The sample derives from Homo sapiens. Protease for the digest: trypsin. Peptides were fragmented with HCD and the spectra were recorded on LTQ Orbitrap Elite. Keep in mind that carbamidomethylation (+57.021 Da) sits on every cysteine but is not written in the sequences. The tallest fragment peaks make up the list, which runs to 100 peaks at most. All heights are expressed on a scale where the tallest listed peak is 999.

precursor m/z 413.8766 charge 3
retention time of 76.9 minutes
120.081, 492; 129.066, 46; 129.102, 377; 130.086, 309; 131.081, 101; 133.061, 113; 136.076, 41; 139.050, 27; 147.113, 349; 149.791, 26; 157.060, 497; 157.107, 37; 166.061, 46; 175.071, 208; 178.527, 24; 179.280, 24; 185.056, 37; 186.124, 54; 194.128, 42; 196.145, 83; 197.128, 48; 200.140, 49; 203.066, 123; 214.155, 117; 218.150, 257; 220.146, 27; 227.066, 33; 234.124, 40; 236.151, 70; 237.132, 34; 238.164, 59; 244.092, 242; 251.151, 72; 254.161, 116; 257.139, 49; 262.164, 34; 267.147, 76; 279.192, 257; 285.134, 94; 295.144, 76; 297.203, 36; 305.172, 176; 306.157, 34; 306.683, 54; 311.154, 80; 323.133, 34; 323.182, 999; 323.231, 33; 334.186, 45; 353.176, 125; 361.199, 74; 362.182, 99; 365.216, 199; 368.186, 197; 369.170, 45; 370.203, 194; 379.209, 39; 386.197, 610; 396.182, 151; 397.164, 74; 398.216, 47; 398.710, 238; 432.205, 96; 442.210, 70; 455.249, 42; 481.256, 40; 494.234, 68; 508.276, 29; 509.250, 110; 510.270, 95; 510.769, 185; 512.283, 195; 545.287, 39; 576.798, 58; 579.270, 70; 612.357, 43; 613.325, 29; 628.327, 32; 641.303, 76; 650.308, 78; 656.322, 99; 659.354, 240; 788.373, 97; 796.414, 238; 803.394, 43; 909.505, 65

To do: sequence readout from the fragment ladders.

From precursor m/z 413.8766 and charge 3+, the neutral mass comes to 1238.608 Da.

The y ions, taken from the C-terminus, build up from water plus a proton (19.018):
y1 147.113: +128.095 = K
y2 218.150: +71.037 = A
y3 365.216: +147.066 = F
y4 512.283: +147.067 = F
y5 659.354: +147.071 = F
y6 796.414: +137.060 = H
y7 909.505: +113.091 = L/I
Spacing between the final y ion and MH+: 330.11 = a gap of unknown composition

Sequence with mass gaps: (330.11 Da)LHFFFAK. Mass does not tell L from I, so L stands for either.

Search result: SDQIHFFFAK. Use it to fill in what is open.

- SDQ: calculated 330.118, observed 330.11
Whole peptide: calculated 1238.608 Da, measured 1238.608.

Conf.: 99%
Annotated peaks:
120.081  imm F
129.102  y1-H2O
130.086  y1-NH3
147.113  y1
175.071  a2
185.056  b2-H2O
200.140  y2-H2O
203.066  b2
218.150  y2
365.216  y3
379.209  int(QIH)
398.216  int(IHF)
398.710  y6++
432.205  int(HFF)
442.210  int(FFF)
455.249  y7++
494.234  int(DQIH)
510.769  y8-NH3++
512.283  y4
545.287  int(IHFF)
576.798  y9++
579.270  int(HFFF)
659.354  y5
796.414  y6
909.505  y7